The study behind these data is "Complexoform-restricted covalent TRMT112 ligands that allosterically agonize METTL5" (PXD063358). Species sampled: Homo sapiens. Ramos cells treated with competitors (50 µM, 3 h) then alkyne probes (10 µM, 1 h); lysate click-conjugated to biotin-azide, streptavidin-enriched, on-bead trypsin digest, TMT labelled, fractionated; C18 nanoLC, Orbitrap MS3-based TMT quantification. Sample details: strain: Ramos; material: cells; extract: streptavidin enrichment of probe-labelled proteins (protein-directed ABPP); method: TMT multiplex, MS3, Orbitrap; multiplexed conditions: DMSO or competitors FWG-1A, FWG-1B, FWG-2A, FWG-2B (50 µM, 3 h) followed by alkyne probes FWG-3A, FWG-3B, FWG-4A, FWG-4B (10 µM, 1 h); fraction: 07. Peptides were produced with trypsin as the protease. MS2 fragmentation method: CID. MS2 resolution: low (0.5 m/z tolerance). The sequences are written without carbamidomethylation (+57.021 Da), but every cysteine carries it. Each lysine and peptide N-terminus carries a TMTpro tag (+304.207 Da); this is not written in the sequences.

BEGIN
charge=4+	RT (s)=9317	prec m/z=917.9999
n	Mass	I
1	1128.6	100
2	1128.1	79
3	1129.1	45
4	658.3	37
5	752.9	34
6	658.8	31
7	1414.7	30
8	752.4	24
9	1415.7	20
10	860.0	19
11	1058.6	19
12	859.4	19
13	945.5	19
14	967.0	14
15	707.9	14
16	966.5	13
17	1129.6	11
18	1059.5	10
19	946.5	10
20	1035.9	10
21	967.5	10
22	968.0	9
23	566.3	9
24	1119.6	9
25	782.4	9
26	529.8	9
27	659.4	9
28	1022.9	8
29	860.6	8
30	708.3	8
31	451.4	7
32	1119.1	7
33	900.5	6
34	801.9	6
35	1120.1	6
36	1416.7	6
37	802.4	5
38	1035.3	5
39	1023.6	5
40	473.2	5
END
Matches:
- TNFDYLQEVPILTLDVNEDFKDK | very strong
Theoretical neutral mass: 3667.9807 Da
Share of listed intensity explained: 54%
Bonds covered: 11 of 22
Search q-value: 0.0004
From protein: Deoxycytidine kinase (DCK, P27707)
Location: 223-245
Protein's organism: Homo sapiens
Neutral mass: 3667.970 Da
Residues the ladder does not order: T1-D4, Q7-E8, P10-I11, T13-L14, V16-K21
Interpreted peaks: 451.4 -> y1 | 473.2 -> b5^2 | 529.8 -> b6^2 | 566.3 -> y2 | 658.3 -> b8^2 | 707.9 -> b9^2 | 752.4 -> y7^2 or y14^3 | 782.4 -> b4 | 801.9 -> y8^2 | 859.4 -> y9^2 | 945.5 -> b5 | 946.5 -> b5 isotope | 967.0 -> y11^2 | 1022.9 -> y12^2 | 1058.6 -> b6 | 1059.5 -> b6 isotope | 1119.1 -> y14-H2O^2 | 1128.6 -> y14^2 | 1414.7 -> b9 | 1415.7 -> b9 isotope